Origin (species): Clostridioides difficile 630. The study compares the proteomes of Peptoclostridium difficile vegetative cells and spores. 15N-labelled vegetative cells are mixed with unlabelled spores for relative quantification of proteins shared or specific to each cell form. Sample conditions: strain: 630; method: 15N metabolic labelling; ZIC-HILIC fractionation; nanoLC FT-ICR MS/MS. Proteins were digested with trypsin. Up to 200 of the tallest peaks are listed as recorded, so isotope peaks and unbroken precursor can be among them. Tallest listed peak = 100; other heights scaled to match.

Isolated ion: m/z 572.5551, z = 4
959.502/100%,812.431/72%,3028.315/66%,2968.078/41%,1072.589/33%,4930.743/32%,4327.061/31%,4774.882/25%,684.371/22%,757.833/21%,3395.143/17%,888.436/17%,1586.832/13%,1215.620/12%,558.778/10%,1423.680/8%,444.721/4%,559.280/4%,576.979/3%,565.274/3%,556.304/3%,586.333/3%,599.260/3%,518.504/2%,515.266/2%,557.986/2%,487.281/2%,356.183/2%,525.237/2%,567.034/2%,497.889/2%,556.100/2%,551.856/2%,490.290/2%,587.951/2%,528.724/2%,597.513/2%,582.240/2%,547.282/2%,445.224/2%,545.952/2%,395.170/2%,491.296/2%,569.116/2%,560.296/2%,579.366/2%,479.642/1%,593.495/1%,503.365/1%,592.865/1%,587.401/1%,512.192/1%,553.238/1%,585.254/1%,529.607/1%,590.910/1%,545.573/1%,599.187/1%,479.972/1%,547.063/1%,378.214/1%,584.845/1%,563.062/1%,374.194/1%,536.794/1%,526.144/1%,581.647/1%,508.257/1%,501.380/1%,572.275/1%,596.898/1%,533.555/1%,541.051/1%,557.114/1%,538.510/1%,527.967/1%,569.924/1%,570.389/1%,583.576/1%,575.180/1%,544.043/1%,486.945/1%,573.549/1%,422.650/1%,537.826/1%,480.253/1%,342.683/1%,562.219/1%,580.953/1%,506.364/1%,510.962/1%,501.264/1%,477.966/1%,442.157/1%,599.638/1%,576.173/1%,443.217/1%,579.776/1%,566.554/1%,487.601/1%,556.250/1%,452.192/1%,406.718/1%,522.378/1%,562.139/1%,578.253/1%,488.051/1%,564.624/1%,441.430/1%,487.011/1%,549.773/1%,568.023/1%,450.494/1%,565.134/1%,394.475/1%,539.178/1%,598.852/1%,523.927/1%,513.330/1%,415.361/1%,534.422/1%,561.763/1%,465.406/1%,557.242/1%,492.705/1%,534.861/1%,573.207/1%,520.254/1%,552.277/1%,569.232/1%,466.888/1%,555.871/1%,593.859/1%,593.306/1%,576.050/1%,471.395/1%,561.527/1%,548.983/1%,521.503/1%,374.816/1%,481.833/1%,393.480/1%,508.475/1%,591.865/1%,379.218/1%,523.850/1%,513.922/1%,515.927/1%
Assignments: 356.183 (b3-H2O); 374.194 (b3); 395.170 (int AGHE); 406.718 (y8^2+); 443.217 (int DIDV); 444.721 (b8^2+); 445.224 (b8^2+ isotope); 480.253 (y9^2+); 487.281 (b4); 490.290 (y4); 501.264 (b9^2+); 536.794 (y10^2+); 549.773 (b10-H2O^2+); 556.304 (b5-H2O); 558.778 (b10^2+); 559.280 (b10^2+ isotope); 586.333 (y11^2+); 684.371 (y6); 812.431 (y8); 888.436 (b8); 959.502 (y9); 1072.589 (y10); 1215.620 (b11)
Possible peptides:
* HVHLSQADIDVLFGAGHELTK, 99%
Error: +6.8 ppm | Share of listed intensity explained: 43% | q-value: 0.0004 | Protein: Phosphate propanoyltransferase (CD630_26830, Q183B8) | Protein positions: 11-31 | Protein's organism: Clostridioides difficile | Observed mass: 2286.191 Da | Order taken from the database: H1-H3, S5-D8, G14-A15, G16-H17, E18-K21